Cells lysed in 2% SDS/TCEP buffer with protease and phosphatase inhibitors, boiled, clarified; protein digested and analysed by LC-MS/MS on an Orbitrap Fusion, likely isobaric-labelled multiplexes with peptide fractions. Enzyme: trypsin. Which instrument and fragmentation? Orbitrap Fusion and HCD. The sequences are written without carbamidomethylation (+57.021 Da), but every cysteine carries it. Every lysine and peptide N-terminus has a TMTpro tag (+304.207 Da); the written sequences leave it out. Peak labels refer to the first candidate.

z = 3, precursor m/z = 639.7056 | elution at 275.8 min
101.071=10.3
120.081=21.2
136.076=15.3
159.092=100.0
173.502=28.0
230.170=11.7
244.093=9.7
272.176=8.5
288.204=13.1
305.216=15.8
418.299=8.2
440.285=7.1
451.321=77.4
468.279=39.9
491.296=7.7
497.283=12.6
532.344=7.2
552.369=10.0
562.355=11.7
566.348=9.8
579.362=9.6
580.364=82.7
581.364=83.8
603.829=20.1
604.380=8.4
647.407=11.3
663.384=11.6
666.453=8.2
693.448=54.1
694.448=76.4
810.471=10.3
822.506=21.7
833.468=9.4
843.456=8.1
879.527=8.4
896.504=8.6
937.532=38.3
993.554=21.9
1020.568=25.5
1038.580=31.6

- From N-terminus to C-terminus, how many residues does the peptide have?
  It contains 10 residues.

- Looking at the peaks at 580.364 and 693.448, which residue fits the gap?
  The spacing of 113.084 matches leucine or isoleucine (L/I), whose residue mass is 113.084.

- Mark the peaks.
  451.321	y1
580.364	y2
693.448	y3
879.527	y4
468.279	b1
581.364	b2
694.448	b3
822.506	b4
937.532	b5
1038.580	b6
562.355	y2-18
1020.568	b6-18
440.285	a1
666.453	a3
244.093	int(QD)
101.071	Q immonium
136.076	Y immonium
159.092	W immonium
305.216	tag ion

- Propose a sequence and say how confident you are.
  YLLQDTWLEK
How sure: near certain